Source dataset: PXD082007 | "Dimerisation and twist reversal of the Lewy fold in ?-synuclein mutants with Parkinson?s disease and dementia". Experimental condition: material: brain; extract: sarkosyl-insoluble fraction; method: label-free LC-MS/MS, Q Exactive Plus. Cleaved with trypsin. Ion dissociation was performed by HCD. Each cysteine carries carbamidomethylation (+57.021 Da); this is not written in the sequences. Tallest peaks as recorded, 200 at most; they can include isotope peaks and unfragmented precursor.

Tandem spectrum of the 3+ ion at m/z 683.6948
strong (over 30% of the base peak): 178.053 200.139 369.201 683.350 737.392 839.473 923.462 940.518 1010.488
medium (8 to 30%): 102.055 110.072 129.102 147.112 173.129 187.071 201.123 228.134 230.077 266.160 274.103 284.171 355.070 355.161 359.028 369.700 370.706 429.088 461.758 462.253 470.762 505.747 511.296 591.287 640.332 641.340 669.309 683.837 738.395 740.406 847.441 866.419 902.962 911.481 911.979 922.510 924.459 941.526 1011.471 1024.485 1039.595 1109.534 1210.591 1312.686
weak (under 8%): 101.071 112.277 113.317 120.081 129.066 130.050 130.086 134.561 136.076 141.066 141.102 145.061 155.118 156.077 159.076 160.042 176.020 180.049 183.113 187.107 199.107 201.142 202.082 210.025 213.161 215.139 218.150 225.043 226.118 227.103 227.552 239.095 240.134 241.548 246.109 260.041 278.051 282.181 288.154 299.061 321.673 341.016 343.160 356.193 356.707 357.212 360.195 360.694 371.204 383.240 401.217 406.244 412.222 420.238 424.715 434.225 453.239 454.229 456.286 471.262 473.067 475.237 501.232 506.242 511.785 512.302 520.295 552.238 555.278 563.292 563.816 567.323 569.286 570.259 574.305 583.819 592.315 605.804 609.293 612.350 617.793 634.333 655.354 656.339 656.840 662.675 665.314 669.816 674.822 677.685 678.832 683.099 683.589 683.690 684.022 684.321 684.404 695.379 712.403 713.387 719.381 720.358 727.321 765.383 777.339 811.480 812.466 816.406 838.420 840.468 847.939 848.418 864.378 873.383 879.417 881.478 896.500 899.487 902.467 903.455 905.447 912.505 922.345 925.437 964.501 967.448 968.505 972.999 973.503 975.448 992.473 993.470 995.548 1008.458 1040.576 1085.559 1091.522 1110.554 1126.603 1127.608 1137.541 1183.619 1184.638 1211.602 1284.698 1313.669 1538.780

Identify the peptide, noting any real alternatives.
NLQERVVTVSGEPEQVHK
Confidence: very strong

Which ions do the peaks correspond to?
imm Q (101.071) | imm E (102.055) | imm H (110.072) | y1-H2O (129.102) | y1-NH3 (130.086) | SG internal (145.061) | y1 (147.112) | GE-CO internal (159.076) | VT-CO internal (173.129) | VT-H2O internal (183.113) | GE internal (187.071) | VS internal (187.107) | EP-CO internal (199.107) | a2 (200.139) | VT internal (201.123) | a2 M+1 (201.142) | EP internal (227.103) | b2 (228.134) | y2-H2O (266.160) | SGE internal (274.103) | y2 (284.171) | TVS internal (288.154) | PEQ internal (355.161) | b3 (356.193) | y6-H2O(2+) (360.195) | y6-H2O(2+) M+1 (360.694) | y6(2+) (369.201) | y6(2+) M+1 (369.700) | y3 (383.240) | b7(2+) (420.238) | y7-H2O(2+) (424.715) | PEQV internal (454.229) | b8-H2O(2+) (461.758) | b8-NH3(2+) (462.253) | b8(2+) (470.762) | b8(2+) M+1 (471.262) | y9(2+) (505.747) | y4 (511.296) | b9-NH3(2+) (511.785) | y4 M+1 (512.302) | b9(2+) (520.295) | y10(2+) (555.278) | b10(2+) (563.816) | b11-NH3(2+) (583.819) | PEQVH internal (591.287) | b11(2+) (592.315) | y11(2+) (605.804) | y5 (640.332) | b5 (641.340) | b12(2+) (656.840) | precursor-H2O(3+) (677.685) | precursor(3+) (683.690) | precursor(3+) M+1 (684.022) | y6-H2O (719.381) | y6-NH3 (720.358) | y6 (737.392) | y6 M+1 (738.395) | b6 (740.406) | a7 (811.480) | b7 (839.473) | y15(2+) (847.441) | y15(2+) M+1 (847.939) | y7-H2O (848.418) | y16-H2O(2+) (902.467) | y16-NH3(2+) (902.962) | y8-H2O (905.447) | y16(2+) (911.481) | y16(2+) M+1 (911.979) | b8-H2O (922.510) | y8 (923.462) | y8 M+1 (924.459) | b8 (940.518) | b8 M+1 (941.526) | y9-H2O (992.473) | y9-H2O M+1 (993.470) | y9 (1010.488) | b9 (1039.595) | b10 (1126.603) | b10 M+1 (1127.608) | y11 (1210.591) | y11 M+1 (1211.602) | b12 (1312.686) | b14 (1538.780)

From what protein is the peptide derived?
RNA-binding protein Nova-2 (NOVA2, Q9UNW9), residues 174 to 191.

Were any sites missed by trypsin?
Uncut after R5; total 1.

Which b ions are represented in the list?
b2, b3, b5, b6, b7, b8, b9, b10, b11, b12 and b14.

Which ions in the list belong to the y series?
y1, y2, y3, y4, y5, y6, y8, y9, y10, y11, y15 and y16.